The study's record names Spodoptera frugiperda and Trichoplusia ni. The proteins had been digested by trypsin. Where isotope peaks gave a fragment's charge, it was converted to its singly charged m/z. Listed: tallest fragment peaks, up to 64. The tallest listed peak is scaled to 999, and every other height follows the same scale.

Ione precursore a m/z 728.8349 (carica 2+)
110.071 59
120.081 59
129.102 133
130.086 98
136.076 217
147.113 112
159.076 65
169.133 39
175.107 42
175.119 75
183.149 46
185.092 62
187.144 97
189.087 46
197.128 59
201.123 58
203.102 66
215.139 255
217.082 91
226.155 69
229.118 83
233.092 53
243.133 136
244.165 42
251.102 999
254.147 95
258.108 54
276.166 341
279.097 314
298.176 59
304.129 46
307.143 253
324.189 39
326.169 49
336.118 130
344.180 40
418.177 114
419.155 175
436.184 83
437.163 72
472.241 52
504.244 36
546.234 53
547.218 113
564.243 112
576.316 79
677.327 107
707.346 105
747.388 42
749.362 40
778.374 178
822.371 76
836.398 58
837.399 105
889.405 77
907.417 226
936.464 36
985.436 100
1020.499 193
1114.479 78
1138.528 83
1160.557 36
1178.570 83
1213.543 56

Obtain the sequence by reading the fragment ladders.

For the precursor at m/z 728.8349 in charge state 2+, the neutral mass is 1455.655 Da.

y-ion ladder, read starting at the C-terminus, from H2O plus a proton (19.018):
y1 147.113: +128.095 = K
y2 307.143: +160.030 = C(+57.02)
y3 436.184: +129.041 = E
y4 564.243: +128.059 = Q
y5 677.327: +113.084 = L/I
y6 778.374: +101.047 = T
y7 907.417: +129.043 = E
y8 1020.499: +113.082 = L/I
y10 1178.570: +158.071 = tentatively A + S, or G + T, order unknown
From the last y ion to the whole peptide (MH+): 278.09 = tentatively D + Y, or F + M, or M + M(+15.99), order unknown

b fragments, read from the N-terminus, starting with one proton (1.007):
b2 279.097: +278.090 = tentatively D + Y, or F + M, or M + M(+15.99), order unknown
b3 336.118: +57.021 = G
b4 437.163: +101.045 = T

Putting the steps together: <gap 278.090>GTLETLQEC[Carbamidomethyl]K. This is not a full sequence. Leu and Ile weigh the same, so both are written L.

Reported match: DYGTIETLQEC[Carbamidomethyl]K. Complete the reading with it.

- DY: calculated 278.090, observed 278.090
Whole peptide: calculated 1455.655 Da, measured 1455.655.

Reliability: near certain
Explained peaks:
129.102  y1-H2O
130.086  y1-NH3
136.076  imm Y
147.113  y1
159.076  internal-GT
187.144  internal-TI-CO
197.128  internal-TI-H2O
215.139  internal-TI
243.133  internal-IE
251.102  a2
258.108  internal-QE
279.097  b2
307.143  y2
326.169  internal-TIE-H2O
336.118  b3
344.180  internal-TIE
418.177  y3-H2O
419.155  b4-H2O
436.184  y3
437.163  b4
472.241  internal-ETLQ
546.234  y4-H2O
547.218  y4-NH3
564.243  y4
677.327  y5
778.374  y6
889.405  y7-H2O
907.417  y7
1020.499  y8
1160.557  y10-H2O
1178.570  y10